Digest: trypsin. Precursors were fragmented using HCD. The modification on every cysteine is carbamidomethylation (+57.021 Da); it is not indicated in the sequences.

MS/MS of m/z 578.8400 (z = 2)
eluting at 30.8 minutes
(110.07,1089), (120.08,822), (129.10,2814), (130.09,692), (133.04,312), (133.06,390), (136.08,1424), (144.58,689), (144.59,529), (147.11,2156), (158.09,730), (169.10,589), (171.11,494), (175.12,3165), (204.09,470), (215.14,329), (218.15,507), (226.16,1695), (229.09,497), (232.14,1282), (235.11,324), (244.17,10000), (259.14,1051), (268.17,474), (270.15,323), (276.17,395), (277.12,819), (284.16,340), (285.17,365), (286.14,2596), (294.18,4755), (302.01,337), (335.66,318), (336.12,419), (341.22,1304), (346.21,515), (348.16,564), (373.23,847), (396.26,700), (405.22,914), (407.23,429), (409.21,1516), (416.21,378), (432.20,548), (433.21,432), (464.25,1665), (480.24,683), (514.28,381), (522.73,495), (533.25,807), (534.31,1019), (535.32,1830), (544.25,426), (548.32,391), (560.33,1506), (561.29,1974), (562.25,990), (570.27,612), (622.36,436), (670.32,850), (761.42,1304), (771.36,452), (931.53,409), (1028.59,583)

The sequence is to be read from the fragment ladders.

The precursor, m/z 578.8400 with charge state 2+, has neutral mass 1155.665 Da.

y ladder as read from the C-terminus, with water plus a proton (19.018) as the base:
y1 147.11: +128.09 = K
y2 244.17: +97.06 = P
y3 341.22: +97.05 = P
y5 535.32: +194.10 = perhaps G + H, or P + P (order unknown)
y7 761.42: +226.10 = perhaps E + P (order unknown)
y9 931.53: +170.11 = perhaps A + V, or G + L/I (order unknown)
y10 1028.59: +97.06 = P
Interval from the last y ion to the full peptide (MH+): 128.08 = K

b ladder, read from the N-terminal end, beginning with a proton (1.007):
b2 226.16: +225.15 = perhaps K + P (order unknown)
b4 396.26: +170.10 = perhaps A + V, or G + L/I (order unknown)
b6 622.36: +226.10 = perhaps E + P (order unknown)

These singly charged ions give only part of the sequence: KP{170.10}{226.10}{194.10}PPK.

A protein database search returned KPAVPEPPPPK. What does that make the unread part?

The gap of 170.10 is AV, calculated 170.106.
The gap of 226.10 is PE, calculated 226.095.
The gap of 194.10 is PP, calculated 194.106.
The whole peptide comes to 1155.665 Da, against 1155.665 measured.

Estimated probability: 0.99
Annotated peaks: 129.10 is y1-H2O | 130.09 is y1-NH3 | 147.11 is y1 | 226.16 is b2 | 244.17 is y2 | 268.17 is y5²⁺ | 341.22 is y3 | 396.26 is b4 | 535.32 is y5 | 622.36 is b6 | 761.42 is y7 | 931.53 is y9 | 1028.59 is y10